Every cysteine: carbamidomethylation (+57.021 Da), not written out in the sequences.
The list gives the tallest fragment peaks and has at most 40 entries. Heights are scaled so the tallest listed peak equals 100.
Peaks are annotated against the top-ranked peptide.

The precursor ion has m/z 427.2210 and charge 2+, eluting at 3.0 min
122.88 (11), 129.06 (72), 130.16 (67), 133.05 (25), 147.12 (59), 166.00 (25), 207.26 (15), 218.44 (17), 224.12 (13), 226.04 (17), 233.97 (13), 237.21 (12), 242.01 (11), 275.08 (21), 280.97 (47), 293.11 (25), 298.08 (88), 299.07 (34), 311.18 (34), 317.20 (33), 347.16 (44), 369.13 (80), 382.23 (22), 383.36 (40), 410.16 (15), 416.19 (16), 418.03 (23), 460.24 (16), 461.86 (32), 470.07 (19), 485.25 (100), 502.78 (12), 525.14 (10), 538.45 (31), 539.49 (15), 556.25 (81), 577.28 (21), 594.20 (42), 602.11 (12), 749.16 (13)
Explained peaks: y1 = 147.12; y3 = 317.20; y5 = 485.25; y6 = 556.25; y7++ = 347.16; b2 = 298.08; b3 = 369.13; b6 = 594.20; y1-H2O = 129.06; a1 = 133.05; precursor-H2O++ = 418.03
Likeliest peptide: CHAPAGLK (confident)
PTMs: only the fixed ones | Formula: C36H60N12O10S | Intensity explained: 51% | Bond coverage: 6 of 7 | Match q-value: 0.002 | Residues the ladder does not order: P4-A5

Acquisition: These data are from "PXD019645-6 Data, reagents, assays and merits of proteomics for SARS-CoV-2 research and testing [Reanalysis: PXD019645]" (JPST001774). Proteins were subjected to digestion with trypsin. Data acquired on Orbitrap Fusion Lumos. Fragment tolerance: 0.5 m/z.